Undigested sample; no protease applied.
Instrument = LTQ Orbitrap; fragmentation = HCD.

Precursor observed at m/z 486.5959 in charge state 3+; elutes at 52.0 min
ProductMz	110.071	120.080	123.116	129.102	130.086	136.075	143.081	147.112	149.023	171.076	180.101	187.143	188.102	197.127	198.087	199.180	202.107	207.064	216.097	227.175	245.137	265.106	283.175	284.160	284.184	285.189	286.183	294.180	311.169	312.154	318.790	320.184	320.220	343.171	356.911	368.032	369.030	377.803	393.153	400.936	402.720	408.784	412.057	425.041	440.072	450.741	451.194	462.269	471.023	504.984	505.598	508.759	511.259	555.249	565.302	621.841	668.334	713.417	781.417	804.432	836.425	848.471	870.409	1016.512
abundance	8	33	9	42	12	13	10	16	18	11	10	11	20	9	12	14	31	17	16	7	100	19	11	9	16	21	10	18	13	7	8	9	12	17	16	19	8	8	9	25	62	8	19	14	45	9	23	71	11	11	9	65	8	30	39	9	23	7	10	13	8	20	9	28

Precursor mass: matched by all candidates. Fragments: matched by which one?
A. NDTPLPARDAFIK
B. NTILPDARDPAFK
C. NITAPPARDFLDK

Result: B, NTILPDARDPAFK. The counts of b and y ions that match are 1 for A, 10 for B and 2 for C.

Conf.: 0.99
Fragment matches: 120.08 = immonium F; 129.10 = y1-H2O; 130.09 = y1-NH3; 147.11 = y1; 188.10 = a2; 198.09 = b2-H2O; 216.10 = b2; 294.18 = y2; 311.17 = b3-H2O; 312.15 = b3-NH3; 343.17 = DAR internal; 402.72 = y7++; 462.27 = y4; 508.76 = y9++; 555.25 = PDARD internal; 565.30 = y10++; 621.84 = y11++; 804.43 = y7; 1016.51 = y9